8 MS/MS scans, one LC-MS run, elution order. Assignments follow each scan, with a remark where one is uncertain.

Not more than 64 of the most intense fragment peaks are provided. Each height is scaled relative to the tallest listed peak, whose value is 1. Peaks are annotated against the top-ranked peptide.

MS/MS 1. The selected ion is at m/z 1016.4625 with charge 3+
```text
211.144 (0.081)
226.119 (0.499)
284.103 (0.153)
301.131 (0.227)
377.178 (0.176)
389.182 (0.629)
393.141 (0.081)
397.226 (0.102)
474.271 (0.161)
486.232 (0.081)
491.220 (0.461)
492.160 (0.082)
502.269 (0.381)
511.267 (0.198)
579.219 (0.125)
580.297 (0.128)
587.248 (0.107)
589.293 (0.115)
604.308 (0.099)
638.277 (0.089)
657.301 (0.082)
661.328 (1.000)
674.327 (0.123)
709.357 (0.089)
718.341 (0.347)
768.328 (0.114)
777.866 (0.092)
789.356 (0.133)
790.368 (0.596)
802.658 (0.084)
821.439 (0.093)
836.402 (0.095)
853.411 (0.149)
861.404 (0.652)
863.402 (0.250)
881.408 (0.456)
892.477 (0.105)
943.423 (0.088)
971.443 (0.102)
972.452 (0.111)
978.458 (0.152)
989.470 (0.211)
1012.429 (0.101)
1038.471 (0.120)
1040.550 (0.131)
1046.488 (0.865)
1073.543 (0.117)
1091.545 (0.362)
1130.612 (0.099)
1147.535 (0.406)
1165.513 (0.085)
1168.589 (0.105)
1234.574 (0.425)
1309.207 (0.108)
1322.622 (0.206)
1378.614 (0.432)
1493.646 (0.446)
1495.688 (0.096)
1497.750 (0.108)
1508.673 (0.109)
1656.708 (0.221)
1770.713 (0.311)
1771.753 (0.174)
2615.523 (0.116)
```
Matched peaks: y_3+ +SDR (377.178); y_4+ +N (491.220); y_5+ +L (604.308); y_6+ +G (661.328); y_7+ +E (790.368); y_8+ +A (861.404); y_9+ +Q (989.470); y_10+ +G (1046.488); y_11+ +T (1147.535); y_12+ +S (1234.574); y_14+ +GS (1378.614); y_15+ +D (1493.646); y_16+ +Y (1656.708); y_21++ (1165.513); b_2+ +PQ (226.119); b_3+ +Y (389.182); b_4+ +L (502.269); b_5+ +S (589.293); b_6+ +E (718.341); b_7+ +Y (881.408); b_8+ +P (978.458); b_9+ +I (1091.545); y_9-H2O+ (971.443); y_9-NH3+ (972.452); y_9-H2O++ (486.232); b_7-H2O+ (863.402); b_9-H2O+ (1073.543); a_4+ (474.271); a_7+ (853.411); int(PI) (211.144); int(WN) (301.131); int(NYD) (393.141); int(PIW) (397.226); int(PIWN) (511.267); int(WNYD) (579.219); int(PIWNY) (674.327); int(PIWNYD) (789.356)
Call: PQYLSEYPIWNYDGSSTGQAEGLNSDR
Assignment confidence: 99%
Error: +2.5 ppm
Backbone bonds with an ion: 21 of 26

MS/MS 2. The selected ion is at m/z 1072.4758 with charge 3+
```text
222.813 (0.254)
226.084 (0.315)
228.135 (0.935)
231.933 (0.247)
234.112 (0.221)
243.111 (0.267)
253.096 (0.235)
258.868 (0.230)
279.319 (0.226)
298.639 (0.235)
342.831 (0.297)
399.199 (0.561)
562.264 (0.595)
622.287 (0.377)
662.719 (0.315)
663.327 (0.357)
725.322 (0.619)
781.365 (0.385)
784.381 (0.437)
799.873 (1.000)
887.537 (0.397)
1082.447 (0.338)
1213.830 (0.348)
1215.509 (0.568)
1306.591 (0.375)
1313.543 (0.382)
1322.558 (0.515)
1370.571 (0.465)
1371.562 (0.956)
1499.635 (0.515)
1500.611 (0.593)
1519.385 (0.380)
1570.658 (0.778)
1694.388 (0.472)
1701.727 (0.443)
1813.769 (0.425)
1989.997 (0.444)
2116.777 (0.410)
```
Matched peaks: y_3+ +HDK (399.199); y_4+ +Y (562.264); y_5+ +Y (725.322); y_10+ (1313.543); y_11+ +G (1370.571); y_12+ +E (1499.635); y_13+ +A (1570.658); y_21++ (1215.509); y_23++ +N(deam)V (1322.558); b_2+ +VQ (228.135); y_11+ M+1 (1371.562)
Call: VQNQTN(deam)VIEASAEQMAEGGSEEWYYHDK selected as M+1
Assignment confidence: 45%
Competing matches: VQNQTNVIEASAEQMAEGGSEEWYYHDK selected as M+2 35%; VQN(deam)QTNVIEASAEQMAEGGSEEWYYHDK selected as M+1 5%

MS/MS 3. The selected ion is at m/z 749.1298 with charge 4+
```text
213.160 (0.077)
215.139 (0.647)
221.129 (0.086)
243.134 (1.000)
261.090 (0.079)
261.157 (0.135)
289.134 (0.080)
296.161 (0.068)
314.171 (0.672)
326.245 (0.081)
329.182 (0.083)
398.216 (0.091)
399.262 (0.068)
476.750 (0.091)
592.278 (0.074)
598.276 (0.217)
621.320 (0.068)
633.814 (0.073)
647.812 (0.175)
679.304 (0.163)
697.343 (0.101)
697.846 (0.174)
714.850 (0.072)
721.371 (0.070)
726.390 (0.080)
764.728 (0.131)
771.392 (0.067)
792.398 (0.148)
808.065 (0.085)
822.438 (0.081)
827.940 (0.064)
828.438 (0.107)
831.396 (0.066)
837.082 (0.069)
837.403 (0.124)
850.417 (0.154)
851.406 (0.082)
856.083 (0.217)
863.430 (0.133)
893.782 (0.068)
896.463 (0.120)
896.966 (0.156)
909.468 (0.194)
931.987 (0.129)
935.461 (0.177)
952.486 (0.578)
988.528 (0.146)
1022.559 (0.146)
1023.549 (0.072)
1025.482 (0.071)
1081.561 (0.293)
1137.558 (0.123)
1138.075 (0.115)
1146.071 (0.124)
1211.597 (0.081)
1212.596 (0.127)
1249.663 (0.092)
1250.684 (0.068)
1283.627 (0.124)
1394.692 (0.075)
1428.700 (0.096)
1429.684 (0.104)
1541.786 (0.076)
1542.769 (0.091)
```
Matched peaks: y_2+ +NK (261.157); y_3+ +H (398.216); y_6+ +TLN (726.390); y_8+ +PE (952.486); y_8++ (476.750); y_12+ (1428.700); y_12++ (714.850); y_13+ +L (1541.786); y_13++ (771.392); y_14++ +L (827.940); y_15++ +H (896.463); y_16++ +A (931.987); y_17++ +L (988.528); y_19++ +GE (1081.561); y_19+++ (721.371); y_20++ +E (1146.071); y_21++ +M (1211.597); y_21+++ (808.065); y_22+++ +S (837.082); y_23++ +G (1283.627); y_23+++ (856.083); y_24+++ +L (893.782); b_2+ +LE (243.134); b_3+ +A (314.171); b_8+ (831.396); y_8-NH3+ (935.461); y_20-NH3++ (1137.558); b_3-H2O+ (296.161); a_2+ (215.139); int(ME) (261.090); int(C(cam)K) (289.134); int(TLN) (329.182); y_14++ M+1 (828.438); y_15++ M+1 (896.966)
Call: LEALGSMEGELAHLLSTC(cam)KPETLNHNK selected as M+1
Assignment confidence: 99%
Backbone bonds with an ion: 17 of 26

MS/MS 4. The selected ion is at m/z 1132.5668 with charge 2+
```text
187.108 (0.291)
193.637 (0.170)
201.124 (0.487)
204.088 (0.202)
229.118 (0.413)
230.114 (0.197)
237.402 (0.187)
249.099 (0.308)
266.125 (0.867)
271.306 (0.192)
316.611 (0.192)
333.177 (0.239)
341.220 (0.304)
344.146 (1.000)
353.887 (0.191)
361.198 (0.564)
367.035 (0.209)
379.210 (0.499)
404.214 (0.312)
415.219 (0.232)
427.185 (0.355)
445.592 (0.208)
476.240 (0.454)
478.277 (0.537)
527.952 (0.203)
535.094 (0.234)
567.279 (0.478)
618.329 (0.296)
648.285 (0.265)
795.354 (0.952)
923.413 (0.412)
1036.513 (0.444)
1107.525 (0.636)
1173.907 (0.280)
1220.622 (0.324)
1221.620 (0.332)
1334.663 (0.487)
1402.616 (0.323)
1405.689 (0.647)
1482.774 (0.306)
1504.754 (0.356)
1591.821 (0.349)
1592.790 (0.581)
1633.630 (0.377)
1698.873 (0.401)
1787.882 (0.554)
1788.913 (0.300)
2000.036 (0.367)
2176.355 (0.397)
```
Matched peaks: y_4+ (476.240); y_6+ +GD (648.285); y_7+ +F (795.354); y_8+ +Q (923.413); y_9+ +L (1036.513); y_10+ +A (1107.525); y_11+ +L (1220.622); y_12+ +N (1334.663); y_13+ +A (1405.689); y_14+ +V (1504.754); y_15+ +S (1591.821); b_2+ +VE (229.118); b_3+ +D (344.146); b_17+ (1787.882); a_2+ (201.124); int(SV) (187.108); int(TQ) (230.114); y_11+ M+1 (1221.620)
Call: VEDVTQSVANLALQFGDDDVK selected as M+1
Assignment confidence: 99%
Backbone bonds with an ion: 13 of 20

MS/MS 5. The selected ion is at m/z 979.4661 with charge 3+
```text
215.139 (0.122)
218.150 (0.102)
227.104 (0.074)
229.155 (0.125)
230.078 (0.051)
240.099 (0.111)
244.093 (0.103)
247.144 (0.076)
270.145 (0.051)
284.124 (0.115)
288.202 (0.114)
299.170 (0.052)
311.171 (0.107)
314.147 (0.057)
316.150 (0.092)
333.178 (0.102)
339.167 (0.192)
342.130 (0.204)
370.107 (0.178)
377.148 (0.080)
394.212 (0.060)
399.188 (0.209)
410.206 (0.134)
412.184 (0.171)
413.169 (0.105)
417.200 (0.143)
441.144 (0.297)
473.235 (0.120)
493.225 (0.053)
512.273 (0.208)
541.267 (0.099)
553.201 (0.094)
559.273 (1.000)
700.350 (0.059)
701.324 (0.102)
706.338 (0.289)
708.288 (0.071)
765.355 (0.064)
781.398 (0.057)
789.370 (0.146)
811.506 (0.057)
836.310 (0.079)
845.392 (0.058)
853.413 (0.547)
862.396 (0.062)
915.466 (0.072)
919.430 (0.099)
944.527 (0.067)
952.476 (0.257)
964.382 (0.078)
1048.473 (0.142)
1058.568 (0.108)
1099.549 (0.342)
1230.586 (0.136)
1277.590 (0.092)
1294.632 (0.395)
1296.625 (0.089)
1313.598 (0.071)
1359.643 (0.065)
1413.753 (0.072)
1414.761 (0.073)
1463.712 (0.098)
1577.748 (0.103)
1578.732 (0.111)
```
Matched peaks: y_2+ +AK (218.150); y_3+ +D (333.178); y_5+ +PE (559.273); y_6+ +F (706.338); y_7+ +F (853.413); y_8+ +V (952.476); y_9+ +F (1099.549); y_10+ +M (1230.586); b_3+ +SDL (316.150); b_4+ +T (417.200); b_12+ (1294.632); b_15+ +PAD (1577.748); b_15++ (789.370); b_24++ (1359.643); y_5-H2O+ (541.267); b_4-H2O+ (399.188); b_5-H2O+ (512.273); b_12-NH3+ (1277.590); int(LT) (215.139); int(PE) (227.104); int(ND) (230.078); int(DQ) (244.093); int(FV) (247.144); int(DPA) (284.124); int(PED) (342.130); int(FVF) (394.212); int(PADQ) (412.184); int(PEDA) (413.169)
Call: SDLTILVAHNDDPADQMFVFFPEDAK selected as M+1
Assignment confidence: 70%
Competing matches: SDLTILVAHNDDPADQ(deam)MFVFFPEDAK 20%

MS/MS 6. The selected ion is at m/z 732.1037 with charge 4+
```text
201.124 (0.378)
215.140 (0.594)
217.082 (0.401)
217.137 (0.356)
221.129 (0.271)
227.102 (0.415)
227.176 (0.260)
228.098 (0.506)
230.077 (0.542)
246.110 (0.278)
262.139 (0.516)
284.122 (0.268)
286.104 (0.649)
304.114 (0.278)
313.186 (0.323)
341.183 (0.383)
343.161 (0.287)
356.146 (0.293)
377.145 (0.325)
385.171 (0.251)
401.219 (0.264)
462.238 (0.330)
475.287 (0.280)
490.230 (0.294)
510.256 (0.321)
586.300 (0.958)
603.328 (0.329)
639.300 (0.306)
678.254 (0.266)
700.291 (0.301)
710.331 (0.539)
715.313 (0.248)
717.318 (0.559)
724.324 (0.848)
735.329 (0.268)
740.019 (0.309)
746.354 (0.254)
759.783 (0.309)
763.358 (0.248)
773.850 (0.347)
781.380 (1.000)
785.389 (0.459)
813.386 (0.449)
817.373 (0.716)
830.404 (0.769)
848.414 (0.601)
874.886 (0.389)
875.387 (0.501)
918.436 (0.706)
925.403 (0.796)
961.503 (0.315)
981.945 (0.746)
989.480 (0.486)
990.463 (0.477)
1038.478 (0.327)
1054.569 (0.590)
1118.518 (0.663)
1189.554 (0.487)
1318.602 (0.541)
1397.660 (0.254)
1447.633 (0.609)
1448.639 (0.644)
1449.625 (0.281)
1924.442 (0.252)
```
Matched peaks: y_2+ +DK (262.139); y_4+ +TF (510.256); y_5+ +E (639.300); y_6+ +A (710.331); y_7+ +A (781.380); y_8+ +H (918.436); y_9+ +A (989.480); y_10+ +E (1118.518); y_11+ +A (1189.554); y_12+ +E (1318.602); y_13+ +E (1447.633); y_13++ (724.324); y_14++ +V (773.850); y_15++ +S (817.373); y_16++ +D (874.886); y_17++ +T (925.403); y_18++ +I (981.945); y_19++ +I (1038.478); b_3+ +SGT (246.110); b_7+ (735.329); b_8+ +I (848.414); b_9+ +I (961.503); y_7-H2O+ (763.358); y_13-H2O++ (715.313); b_3-H2O+ (228.098); b_4-H2O+ (341.183); b_7-H2O+ (717.318); b_8-H2O+ (830.404); int(TI) (215.140); int(TD) (217.082); int(II) (227.176); int(DN) (230.077); int(TDS-H2O) (286.104); int(TDS) (304.114); int(DNI) (343.161); int(FDN) (377.145); int(IFDN) (490.230); y_16++ M+1 (875.387); y_13+ M+1 (1448.639)
Call: SGTIFDNIIITDSVEEAEAHAAETFDK selected as M+2
Assignment confidence: 99%
Backbone bonds with an ion: 19 of 26

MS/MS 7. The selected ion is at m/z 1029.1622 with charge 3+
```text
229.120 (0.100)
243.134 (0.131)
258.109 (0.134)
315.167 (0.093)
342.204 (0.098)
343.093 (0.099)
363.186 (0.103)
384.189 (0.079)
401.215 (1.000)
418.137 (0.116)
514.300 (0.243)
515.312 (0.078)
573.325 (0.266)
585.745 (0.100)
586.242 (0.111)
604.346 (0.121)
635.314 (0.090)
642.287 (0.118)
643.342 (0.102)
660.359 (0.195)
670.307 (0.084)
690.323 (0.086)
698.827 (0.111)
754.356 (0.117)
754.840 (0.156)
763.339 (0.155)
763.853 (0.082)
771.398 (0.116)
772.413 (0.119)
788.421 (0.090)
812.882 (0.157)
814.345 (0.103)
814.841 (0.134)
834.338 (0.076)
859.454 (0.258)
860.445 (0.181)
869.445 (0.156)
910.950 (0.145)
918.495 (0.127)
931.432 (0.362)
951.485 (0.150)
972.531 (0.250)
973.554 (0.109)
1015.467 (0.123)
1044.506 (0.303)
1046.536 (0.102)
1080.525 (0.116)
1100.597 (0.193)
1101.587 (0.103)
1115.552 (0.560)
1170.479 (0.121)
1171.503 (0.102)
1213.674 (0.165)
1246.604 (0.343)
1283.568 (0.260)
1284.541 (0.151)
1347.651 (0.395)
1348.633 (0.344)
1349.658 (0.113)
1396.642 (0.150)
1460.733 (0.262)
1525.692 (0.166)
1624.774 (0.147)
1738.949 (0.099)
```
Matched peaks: y_3+ +PER (401.215); y_4+ +L (514.300); y_5+ +E (643.342); y_6+ +Q (771.398); y_7+ +C(cam) (931.432); y_8+ +I (1044.506); y_9+ +A (1115.552); y_10+ +M (1246.604); y_11+ +T (1347.651); y_12+ +L (1460.733); b_10+ (1170.479); b_10++ (585.745); b_11+ +L (1283.568); b_11++ (642.287); b_12+ +L (1396.642); b_12++ (698.827); b_13+ +E (1525.692); b_13++ (763.339); b_14+ +V (1624.774); b_14++ (812.882); y_3-NH3+ (384.189); b_12-NH3++ (690.323); b_13-H2O++ (754.356); b_13-NH3++ (754.840); b_16-H2O++ (910.950); int(EV) (229.120); int(EL) (243.134); int(QE) (258.109); int(LEV) (342.204); int(C(cam)QE) (418.137); b_10++ M+1 (586.242)
Call: TSQPHFNNDELLEVLTMAIC(cam)QELPER selected as M+1
Assignment confidence: 99%
Backbone bonds with an ion: 14 of 25

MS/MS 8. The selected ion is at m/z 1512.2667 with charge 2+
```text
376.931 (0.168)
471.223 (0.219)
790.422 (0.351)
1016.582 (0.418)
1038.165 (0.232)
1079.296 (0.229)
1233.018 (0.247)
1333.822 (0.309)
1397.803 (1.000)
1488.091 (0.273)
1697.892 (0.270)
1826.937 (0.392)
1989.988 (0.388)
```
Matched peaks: y_7+ (790.422); y_9+ +LI (1016.582); y_13+ (1397.803); y_16+ +GQD (1697.892); y_17+ +E (1826.937); y_18+ +Y (1989.988)
Call: SELFQTVDLYEGQDPNAVLIC(cam)LASLAR selected as M+1
Assignment confidence: 60%

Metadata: Proteins were proteolysed with trypsin. Spectra were acquired by HCD fragmentation.